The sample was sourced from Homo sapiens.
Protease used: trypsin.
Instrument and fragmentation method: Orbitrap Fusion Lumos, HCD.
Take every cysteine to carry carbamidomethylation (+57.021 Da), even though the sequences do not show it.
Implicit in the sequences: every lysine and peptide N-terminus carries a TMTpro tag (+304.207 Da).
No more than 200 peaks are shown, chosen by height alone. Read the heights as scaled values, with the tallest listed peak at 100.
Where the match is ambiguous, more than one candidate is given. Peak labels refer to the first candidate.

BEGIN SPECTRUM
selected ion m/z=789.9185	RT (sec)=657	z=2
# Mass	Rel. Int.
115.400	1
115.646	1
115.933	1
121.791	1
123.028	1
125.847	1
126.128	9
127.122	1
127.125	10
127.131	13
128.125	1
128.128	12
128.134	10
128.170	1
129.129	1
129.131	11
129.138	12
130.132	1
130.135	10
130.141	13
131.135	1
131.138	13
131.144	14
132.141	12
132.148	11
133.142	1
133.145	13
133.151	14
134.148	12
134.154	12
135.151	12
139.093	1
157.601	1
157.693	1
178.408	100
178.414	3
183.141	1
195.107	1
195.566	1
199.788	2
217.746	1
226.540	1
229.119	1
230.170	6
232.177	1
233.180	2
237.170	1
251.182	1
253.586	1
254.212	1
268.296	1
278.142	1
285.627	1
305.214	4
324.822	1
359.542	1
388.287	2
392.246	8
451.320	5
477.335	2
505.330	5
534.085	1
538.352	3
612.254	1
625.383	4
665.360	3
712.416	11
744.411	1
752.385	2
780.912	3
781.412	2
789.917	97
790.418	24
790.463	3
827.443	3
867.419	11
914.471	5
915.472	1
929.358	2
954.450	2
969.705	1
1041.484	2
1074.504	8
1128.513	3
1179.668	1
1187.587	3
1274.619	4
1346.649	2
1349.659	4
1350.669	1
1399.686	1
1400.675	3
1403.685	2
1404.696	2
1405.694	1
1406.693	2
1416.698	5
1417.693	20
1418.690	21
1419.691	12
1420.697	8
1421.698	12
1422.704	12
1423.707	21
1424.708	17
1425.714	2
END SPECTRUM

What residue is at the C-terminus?
K (lysine).

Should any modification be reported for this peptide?
The answer is no.

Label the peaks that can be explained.
y1 451.32
y2 538.35
y3 625.38
y4 712.42
y5 827.44
y6 914.47
y7 1074.50
y8 1187.59
b1 392.25
b2 505.33
b3 665.36
b4 752.39
b5 867.42
b6 954.45
b7 1041.48
b8 1128.51
a2 477.34
parent-H2O^2 780.91
parent^2 789.92
whole tag 305.21
tag reporter 126.13
tag reporter 127.12
tag reporter 127.13
tag reporter 127.13
tag reporter 128.13
tag reporter 128.13
tag reporter 128.13
tag reporter 129.13
tag reporter 129.13
tag reporter 129.14
tag reporter 130.13
tag reporter 130.14
tag reporter 130.14
tag reporter 131.14
tag reporter 131.14
tag reporter 131.14
tag reporter 132.14
tag reporter 132.15
tag reporter 133.14
tag reporter 133.15
tag reporter 133.15
tag reporter 134.15
tag reporter 134.15
tag reporter 135.15
parent-H2O^2+i 781.41
parent^2+i 790.42
y6+i 915.47

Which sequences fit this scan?
SICSDSSSK
Estimated probability: 99%

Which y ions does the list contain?
y1, y2, y3, y4, y5, y6, y7 and y8.

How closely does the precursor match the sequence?
m/z (calc) = 789.9181; error = +0.5 ppm.